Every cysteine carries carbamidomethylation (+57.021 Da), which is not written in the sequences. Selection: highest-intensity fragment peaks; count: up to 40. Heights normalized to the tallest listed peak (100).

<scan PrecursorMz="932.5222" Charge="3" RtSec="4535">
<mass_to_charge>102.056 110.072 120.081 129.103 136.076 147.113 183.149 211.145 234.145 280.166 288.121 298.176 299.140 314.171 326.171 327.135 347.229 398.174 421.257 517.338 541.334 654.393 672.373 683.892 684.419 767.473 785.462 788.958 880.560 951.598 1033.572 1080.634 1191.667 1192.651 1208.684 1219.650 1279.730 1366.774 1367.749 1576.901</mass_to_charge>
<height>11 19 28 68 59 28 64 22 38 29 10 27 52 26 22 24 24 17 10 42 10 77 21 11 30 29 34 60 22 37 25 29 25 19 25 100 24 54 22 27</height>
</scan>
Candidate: KVALEMLFTGEPISAQEALLHGLLSK (0.99)
Mods: none
Mass error: +5.2 ppm
Explained intensity: 78%
From protein: Enoyl-CoA hydratase domain-containing protein 3, mitochondrial (ECHDC3, Q96DC8)
Protein positions: 197-222
Neutral mass: 2794.545 Da
Residues whose order the peaks leave open: K1-L4, F8-T9, G10-E11, P12-I13, G22-L23
Fragment annotation:
1219.650: b11
654.393: y6
129.103: y1-H2O
788.958: y15 2+
1366.774: y13
517.338: y5
234.145: y2
951.598: y9
785.462: b7
1080.634: y10
767.473: y7
280.166: int(PIS-H2O)
147.113: y1
120.081: immonium F
1576.901: y15
298.176: int(PIS)
314.171: int(ALE)
1191.667: y11-NH3
1033.572: b9
1208.684: y11
347.229: y3
1279.730: y12
211.145: b2-NH3
880.560: y8
672.373: b6
1192.651: y22 2+
110.072: immonium H
102.056: immonium E
683.892: y13 2+
421.257: int(LLHG)
288.121: int(TGE)
541.334: b5

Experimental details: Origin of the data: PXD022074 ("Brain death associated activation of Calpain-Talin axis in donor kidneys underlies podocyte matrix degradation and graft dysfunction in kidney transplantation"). The sample analysed here came from Homo sapiens. Recorded for this sample: run type: fraction series; material: kidney cortex biopsy, pooled; fraction: gel slice 18. The peptides come from proteins digested with trypsin. Instrument for these spectra: Q Exactive HF.